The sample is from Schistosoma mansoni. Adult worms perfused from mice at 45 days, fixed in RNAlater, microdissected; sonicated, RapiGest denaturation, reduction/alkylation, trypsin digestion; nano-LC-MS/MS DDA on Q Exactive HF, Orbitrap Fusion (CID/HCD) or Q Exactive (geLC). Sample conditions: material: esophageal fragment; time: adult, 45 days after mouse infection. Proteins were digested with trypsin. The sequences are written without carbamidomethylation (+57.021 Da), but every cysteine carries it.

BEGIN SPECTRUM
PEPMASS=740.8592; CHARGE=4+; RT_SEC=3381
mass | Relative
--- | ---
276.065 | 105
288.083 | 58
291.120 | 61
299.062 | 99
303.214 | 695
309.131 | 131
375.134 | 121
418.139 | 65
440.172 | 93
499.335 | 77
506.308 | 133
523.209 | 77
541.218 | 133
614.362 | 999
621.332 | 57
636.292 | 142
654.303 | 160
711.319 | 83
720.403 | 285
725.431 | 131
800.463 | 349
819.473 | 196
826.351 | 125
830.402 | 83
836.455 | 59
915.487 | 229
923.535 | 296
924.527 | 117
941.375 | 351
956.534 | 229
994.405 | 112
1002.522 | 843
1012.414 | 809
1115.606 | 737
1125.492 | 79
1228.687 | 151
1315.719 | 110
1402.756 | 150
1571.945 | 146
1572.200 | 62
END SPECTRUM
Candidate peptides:
  NGHMTLGDDALTACTSSIISDSVPVDKR (prob. 99%)
Chemical formula: C121H202N36O46S2 | Precursor mass error: +2.1 ppm | Intensity explained: 75% | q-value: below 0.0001
Fragment ions: 303.214: y2 | 614.362: y5 | 800.463: y7 | 915.487: y8 | 1002.522: y9 | 1115.606: y10 | 1228.687: y11 | 1315.719: y12 | 1402.756: y13 | 309.131: b3 | 440.172: b4 | 541.218: b5 | 654.303: b6 | 711.319: b7 | 826.351: b8 | 941.375: b9 | 1012.414: b10 | 1125.492: b11 | 291.120: b3-H2O | 523.209: b5-H2O | 636.292: b6-H2O | 994.405: b10-H2O | 288.083: int GDD